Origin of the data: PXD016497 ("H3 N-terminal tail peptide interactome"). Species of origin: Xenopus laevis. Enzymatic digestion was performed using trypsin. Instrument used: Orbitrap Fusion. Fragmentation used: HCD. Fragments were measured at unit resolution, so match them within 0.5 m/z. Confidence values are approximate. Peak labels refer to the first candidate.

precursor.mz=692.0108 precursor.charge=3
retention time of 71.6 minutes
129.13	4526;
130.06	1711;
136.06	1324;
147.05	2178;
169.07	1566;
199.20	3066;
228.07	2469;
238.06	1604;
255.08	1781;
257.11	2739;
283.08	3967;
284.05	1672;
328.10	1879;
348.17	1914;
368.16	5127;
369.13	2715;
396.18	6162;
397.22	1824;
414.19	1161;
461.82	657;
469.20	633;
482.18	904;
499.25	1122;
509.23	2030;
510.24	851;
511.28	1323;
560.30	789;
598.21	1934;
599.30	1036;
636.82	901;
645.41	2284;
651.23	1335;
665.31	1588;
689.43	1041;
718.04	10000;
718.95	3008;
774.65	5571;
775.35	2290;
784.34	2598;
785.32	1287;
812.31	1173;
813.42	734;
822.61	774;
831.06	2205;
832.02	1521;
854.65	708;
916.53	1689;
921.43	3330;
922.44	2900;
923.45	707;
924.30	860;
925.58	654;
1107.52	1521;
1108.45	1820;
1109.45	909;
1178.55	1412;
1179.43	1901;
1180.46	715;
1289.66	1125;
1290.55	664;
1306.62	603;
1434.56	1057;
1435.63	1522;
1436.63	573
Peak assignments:
147.05: y1 +K
348.17: y3 +SN
511.28: y4 +Y
598.21: y5 +S
784.34: y6 +W
921.43: y7 +H
1107.52: y8 +W
1178.55: y9 +A
1306.62: y10 +Q
689.43: y11^2+ +A
1434.56: y12 +G
718.04: y12^2+
774.65: y13^2+ +I
831.06: y14^2+ +L
414.19: b5
129.13: y1-H2O
169.07: b2-H2O
283.08: b4-H2O
396.18: b5-H2O
509.23: b6-H2O
636.82: b13-H2O^2+
499.25: a6
136.06: Y immonium
397.22: b5-H2O isotope
510.24: b6-H2O isotope
785.32: y6 isotope
Peptide: EGGGLLIGAQAWHWSYSNK - near certain
PTMs: none
Precursor mass error: +1.8 ppm
Taxon: Xenopus laevis
Observed mass: 2073.011 Da
Residues the ladder does not order: E1-L5, S17-N18